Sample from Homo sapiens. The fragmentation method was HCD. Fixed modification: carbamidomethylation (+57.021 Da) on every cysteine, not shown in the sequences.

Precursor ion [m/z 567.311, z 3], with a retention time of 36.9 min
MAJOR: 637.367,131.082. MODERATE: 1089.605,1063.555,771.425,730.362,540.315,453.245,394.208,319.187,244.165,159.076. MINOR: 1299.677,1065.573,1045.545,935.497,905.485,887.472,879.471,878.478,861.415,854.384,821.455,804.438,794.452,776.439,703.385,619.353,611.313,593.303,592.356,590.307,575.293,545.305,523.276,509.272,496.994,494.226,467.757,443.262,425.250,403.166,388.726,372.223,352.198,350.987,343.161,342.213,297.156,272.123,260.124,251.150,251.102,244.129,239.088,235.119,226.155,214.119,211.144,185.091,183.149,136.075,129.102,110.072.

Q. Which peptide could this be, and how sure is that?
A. SATTLHPLGGQPPAGAPK, probability 99%

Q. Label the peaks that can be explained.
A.
- imm. H, 110.072
- y1-H2O, 129.102
- a2, 131.082
- b2, 159.076
- internal-PL-CO, 183.149
- internal-PL, 211.144
- y2-H2O, 226.155
- internal-HP, 235.119
- y2, 244.165
- internal-LH, 251.150
- b3, 260.124
- b6-H2O 2+, 297.156
- y7 2+, 319.187
- b4-H2O, 343.161
- internal-TLH, 352.198
- y4, 372.223
- internal-QPPA, 394.208
- y5, 443.262
- internal-TTLH, 453.245
- b11-H2O 2+, 523.276
- y6, 540.315
- y12 2+, 545.305
- b6-H2O, 593.303
- b6, 611.313
- y7, 637.367
- y16 2+, 771.425
- b8, 821.455
- b9, 878.478
- y10, 879.471
- b10, 935.497
- b11-H2O, 1045.545
- b11, 1063.555
- y12, 1089.605

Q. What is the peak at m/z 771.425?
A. The peak at m/z 771.425 is y16 2+: the last 16 residues (TTLHPLGGQPPAGAPK), charge 2+.

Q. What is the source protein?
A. A-kinase anchor protein 17A (AKAP17A, Q02040), residues 480 to 497.

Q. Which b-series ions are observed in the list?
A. b2, b3, b6, b8, b9, b10 and b11.